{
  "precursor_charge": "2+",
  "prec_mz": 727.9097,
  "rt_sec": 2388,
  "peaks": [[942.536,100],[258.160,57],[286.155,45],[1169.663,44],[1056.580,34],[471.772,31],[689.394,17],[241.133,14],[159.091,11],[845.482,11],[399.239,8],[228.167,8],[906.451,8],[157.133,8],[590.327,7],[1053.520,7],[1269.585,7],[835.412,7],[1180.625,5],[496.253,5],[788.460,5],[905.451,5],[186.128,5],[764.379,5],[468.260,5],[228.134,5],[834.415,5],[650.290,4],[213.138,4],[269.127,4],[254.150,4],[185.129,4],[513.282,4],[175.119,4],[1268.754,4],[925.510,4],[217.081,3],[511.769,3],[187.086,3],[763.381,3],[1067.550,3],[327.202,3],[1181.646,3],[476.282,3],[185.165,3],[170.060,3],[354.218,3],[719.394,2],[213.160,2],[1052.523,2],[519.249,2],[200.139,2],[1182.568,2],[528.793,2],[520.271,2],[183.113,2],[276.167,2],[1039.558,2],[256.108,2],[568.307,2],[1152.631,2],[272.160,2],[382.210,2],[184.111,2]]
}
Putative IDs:
1. WVLNPGVVNSITR - 99%
PTMs: none
Elemental formula: C66H107N19O18
Calculated monoisotopic mass: 1453.8041 Da
Precursor mass error: +0.5 ppm
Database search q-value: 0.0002
Species: Equus caballus
Precursor neutral mass: 1453.805 Da
Peaks accounted for: 159.091: W immonium, 175.119: y1, 185.165: internal VL-CO, 200.139: internal LN-CO, 213.160: internal VL, 228.134: internal LN, 254.150: internal PGV, 258.160: a2, 276.167: y2, 286.155: b2, 327.202: internal VLN, 382.210: internal LNPG, 399.239: b3, 471.772: y9^2+, 476.282: y4, 496.253: b4-NH3, 513.282: b4, 528.793: y10^2+, 590.327: y5, 689.394: y6, 719.394: precursor-NH3^2+, 788.460: y7, 845.482: y8, 925.510: y9-NH3, 942.536: y9, 1039.558: y10-NH3, 1056.580: y10, 1152.631: y11-NH3, 1169.663: y11
Probable co-eluting peptide: ALSEFAALMNTER, charge 2, m/z 726.86; its peaks: 185.129: b2, 272.160: b3, 519.249: y4, 650.290: y5, 763.381: y6, 834.415: y7, 905.451: y8, 1052.523: y9

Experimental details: Sampled organism(s): Equus caballus. Conditions of this sample: material: spermatozoa (semen pellet). Protease used: trypsin. Fragmentation by HCD; spectra measured on Q Exactive HF.